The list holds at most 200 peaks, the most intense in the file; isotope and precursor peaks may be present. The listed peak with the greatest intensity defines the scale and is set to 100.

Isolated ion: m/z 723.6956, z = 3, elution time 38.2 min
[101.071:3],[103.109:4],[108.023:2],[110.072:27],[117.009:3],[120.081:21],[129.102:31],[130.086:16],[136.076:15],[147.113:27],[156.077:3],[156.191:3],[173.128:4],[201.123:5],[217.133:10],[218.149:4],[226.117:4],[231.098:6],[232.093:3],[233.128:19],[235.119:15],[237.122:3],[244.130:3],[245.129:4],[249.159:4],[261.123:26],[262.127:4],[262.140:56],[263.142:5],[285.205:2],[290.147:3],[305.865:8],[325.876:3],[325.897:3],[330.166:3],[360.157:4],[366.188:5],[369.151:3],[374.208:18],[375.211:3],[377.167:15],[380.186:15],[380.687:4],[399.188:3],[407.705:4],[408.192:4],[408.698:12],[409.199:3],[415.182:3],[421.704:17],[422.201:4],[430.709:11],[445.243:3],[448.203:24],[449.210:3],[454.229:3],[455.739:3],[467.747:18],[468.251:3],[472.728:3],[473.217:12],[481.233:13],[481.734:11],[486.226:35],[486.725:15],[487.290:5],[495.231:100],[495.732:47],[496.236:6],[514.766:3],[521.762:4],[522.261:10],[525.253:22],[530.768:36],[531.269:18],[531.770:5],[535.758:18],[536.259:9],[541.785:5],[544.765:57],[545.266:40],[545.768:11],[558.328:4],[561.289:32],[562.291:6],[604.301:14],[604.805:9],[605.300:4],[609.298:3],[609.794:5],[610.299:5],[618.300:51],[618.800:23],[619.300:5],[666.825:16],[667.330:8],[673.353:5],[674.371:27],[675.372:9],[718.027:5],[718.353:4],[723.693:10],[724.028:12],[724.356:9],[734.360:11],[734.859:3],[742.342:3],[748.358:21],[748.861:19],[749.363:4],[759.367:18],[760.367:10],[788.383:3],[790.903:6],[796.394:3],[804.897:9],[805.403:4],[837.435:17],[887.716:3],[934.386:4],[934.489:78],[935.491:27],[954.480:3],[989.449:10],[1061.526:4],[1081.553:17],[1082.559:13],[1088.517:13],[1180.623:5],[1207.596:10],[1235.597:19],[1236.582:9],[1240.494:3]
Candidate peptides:
1) SGSHRPHTEVFPYILADDK (firm)
Modifications: none
Calculated mass: 2168.0651 Da
Error: -0.0 ppm
Explained intensity: 81%
Bond coverage: 15 of 18
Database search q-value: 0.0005
Source protein: Protein kinase C-binding protein NELL2 (NELL2, Q99435)
Location: 131-149
Ion assignments:
- 110.072: immonium H
- 120.081: immonium F
- 129.102: y1-H2O
- 130.086: y1-NH3
- 136.076: immonium Y
- 147.113: y1
- 217.133: internal FP-CO
- 231.098: internal TE
- 232.093: b3
- 233.128: internal PY-CO
- 235.119: internal PH
- 244.130: y2-H2O
- 245.129: internal FP
- 261.123: internal PY
- 262.127: internal PY isotope
- 262.140: y2
- 263.142: y2 isotope
- 330.166: internal TEV
- 369.151: b4
- 374.208: internal PYI
- 375.211: internal PYI isotope
- 377.167: y3
- 380.186: b7++
- 380.687: b7++ isotope
- 408.192: internal FPY
- 415.182: internal LADD
- 421.704: b8-H2O++
- 430.709: b8++
- 448.203: y4
- 449.210: y4 isotope
- 467.747: y8++
- 468.251: y8++ isotope
- 486.226: b9-H2O++
- 486.725: b9-H2O++ isotope
- 487.290: internal PYIL
- 495.231: b9++
- 495.732: b9++ isotope
- 496.236: b9++ 2nd isotope
- 525.253: b5
- 535.758: b10-H2O++
- 536.259: b10-H2O++ isotope
- 544.765: b10++
- 545.266: b10++ isotope
- 545.768: b10++ 2nd isotope
- 558.328: internal PYILA
- 561.289: y5
- 562.291: y5 isotope
- 609.298: b11-H2O++
- 618.300: b11++
- 618.800: b11++ isotope
- 619.300: b11++ 2nd isotope
- 666.825: b12++
- 667.330: b12++ isotope
- 673.353: internal PYILAD
- 674.371: y6
- 675.372: y6 isotope
- 718.027: p-NH3+++
- 723.693: p+++
- 724.028: p+++ isotope
- 724.356: p+++ 2nd isotope
- 742.342: b7-NH3
- 748.358: b13++
- 748.861: b13++ isotope
- 749.363: b13++ 2nd isotope
- 759.367: b7
- 760.367: b7 isotope
- 804.897: b14++
- 805.403: b14++ isotope
- 837.435: y7
- 934.489: y8
- 935.491: y8 isotope
- 954.480: b17++
- 989.449: b9
- 1081.553: y9
- 1082.559: y9 isotope
- 1088.517: b10
- 1180.623: y10
- 1207.596: a11
- 1235.597: b11

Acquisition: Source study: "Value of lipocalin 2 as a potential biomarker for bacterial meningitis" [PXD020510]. Species of origin: Homo sapiens. Experimental condition: material: cerebrospinal fluid. Peptides were generated by digestion with trypsin. Instrument | Q Exactive HF.